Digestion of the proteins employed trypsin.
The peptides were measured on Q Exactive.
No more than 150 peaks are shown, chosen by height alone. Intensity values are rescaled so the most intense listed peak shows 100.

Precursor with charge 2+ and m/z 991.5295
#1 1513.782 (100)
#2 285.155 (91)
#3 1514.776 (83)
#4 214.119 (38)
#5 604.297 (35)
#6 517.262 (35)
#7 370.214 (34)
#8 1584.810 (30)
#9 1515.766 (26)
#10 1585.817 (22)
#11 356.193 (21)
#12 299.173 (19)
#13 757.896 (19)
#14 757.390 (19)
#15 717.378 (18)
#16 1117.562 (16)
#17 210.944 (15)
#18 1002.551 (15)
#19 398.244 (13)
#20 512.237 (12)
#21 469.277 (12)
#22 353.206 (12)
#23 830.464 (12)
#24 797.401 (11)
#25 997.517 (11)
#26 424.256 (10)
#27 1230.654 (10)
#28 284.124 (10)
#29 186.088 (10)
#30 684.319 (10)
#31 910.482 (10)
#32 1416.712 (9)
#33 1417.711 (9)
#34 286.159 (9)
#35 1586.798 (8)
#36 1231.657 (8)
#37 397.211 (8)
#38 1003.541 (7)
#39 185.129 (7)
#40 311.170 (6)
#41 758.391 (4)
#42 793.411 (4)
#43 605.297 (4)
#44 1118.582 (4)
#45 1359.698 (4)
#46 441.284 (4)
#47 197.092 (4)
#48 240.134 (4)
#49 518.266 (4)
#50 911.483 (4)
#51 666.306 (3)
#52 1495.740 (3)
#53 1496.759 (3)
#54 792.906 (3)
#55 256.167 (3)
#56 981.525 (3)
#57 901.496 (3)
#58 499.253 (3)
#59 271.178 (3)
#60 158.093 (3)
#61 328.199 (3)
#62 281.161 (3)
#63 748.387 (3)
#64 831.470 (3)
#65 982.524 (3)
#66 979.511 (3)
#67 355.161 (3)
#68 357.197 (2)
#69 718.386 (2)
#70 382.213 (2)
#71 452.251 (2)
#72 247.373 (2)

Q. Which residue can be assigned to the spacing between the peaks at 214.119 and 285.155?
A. The residue mass of alanine (A) is 71.037, which matches the gap of 71.036.

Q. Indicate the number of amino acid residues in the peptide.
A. It contains 20 residues.

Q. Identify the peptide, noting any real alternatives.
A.
- VNAIAPGEIDTAILSPGTDK [high, 99%]

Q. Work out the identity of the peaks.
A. 158.093 NA-28 internal, 185.129 AI internal, 186.088 NA internal, 197.092 b2-17, 214.119 b2, 256.167 AIA internal, 284.124 PGE internal, 285.155 b3, 286.159 b3 iso1, 299.173 NAI internal, 355.161 APGE internal, 397.211 PGEI internal, 398.244 b4, 441.284 a5, 452.251 b5-17, 469.277 b5, 499.253 y5-18, 512.237 PGEID internal, 517.262 y5, 518.266 y5 iso1, 604.297 y6, 605.297 y6 iso1, 717.378 y7, 718.386 y7 iso1, 748.387 y15-18^2, 757.390 y15^2, 757.896 y15^2 iso1, 758.391 y15^2 iso2, 792.906 y16^2, 793.411 y16^2 iso1, 830.464 y8, 831.470 y8 iso1, 901.496 y9, 1002.551 y10, 1117.562 y11, 1230.654 y12, 1231.657 y12 iso1, 1359.698 y13, 1416.712 y14, 1417.711 y14 iso1, 1495.740 y15-18, 1513.782 y15, 1514.776 y15 iso1, 1584.810 y16, 1585.817 y16 iso1

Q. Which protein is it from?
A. Oxidoreductase, short chain dehydrogenase/reductase family (BruAb1_0113, Q57FQ5), residues 205 to 224.

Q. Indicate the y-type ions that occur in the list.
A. y5, y6, y7, y8, y9, y10, y11, y12, y13, y14, y15 and y16.

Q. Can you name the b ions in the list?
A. b2, b3, b4 and b5.

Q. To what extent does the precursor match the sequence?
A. m/z (calc) = 991.5257; error = +3.9 ppm.